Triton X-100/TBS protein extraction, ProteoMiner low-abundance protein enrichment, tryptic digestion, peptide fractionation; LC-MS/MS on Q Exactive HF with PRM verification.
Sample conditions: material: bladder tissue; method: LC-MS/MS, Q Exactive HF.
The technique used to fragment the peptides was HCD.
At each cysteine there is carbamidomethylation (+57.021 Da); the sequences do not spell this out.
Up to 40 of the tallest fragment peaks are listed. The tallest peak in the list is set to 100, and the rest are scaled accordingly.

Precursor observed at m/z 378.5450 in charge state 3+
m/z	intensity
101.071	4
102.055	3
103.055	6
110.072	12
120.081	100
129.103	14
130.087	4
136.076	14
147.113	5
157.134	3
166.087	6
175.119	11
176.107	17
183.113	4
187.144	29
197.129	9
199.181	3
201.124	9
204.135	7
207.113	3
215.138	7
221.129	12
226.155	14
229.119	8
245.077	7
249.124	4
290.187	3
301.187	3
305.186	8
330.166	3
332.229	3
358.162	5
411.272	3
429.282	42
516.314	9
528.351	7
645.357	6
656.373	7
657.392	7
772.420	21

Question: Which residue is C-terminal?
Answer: Lysine, written K.

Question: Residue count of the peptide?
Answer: Its length is 10 residues.

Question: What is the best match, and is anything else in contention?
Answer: {"FTLDEVPKGK": 0.99}

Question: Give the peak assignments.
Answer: 102.055 E immonium, 120.081 F immonium, 129.103 y_1-H2O+, 130.087 y_1-NH3+, 147.113 y_1+, 187.144 internal TL-CO, 197.129 internal VP, 201.124 internal LD-CO, 204.135 y_2+, 215.138 internal TL, 221.129 a_2+, 226.155 internal PK, 229.119 internal LD, 245.077 internal DE, 249.124 b_2+, 330.166 internal TLD, 332.229 y_3+, 358.162 internal LDE, 411.272 y_4-H2O+, 429.282 y_4+, 528.351 y_5+, 657.392 y_6+, 772.420 y_7+

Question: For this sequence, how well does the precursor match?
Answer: Computed m/z 378.5449, giving +0.3 ppm error.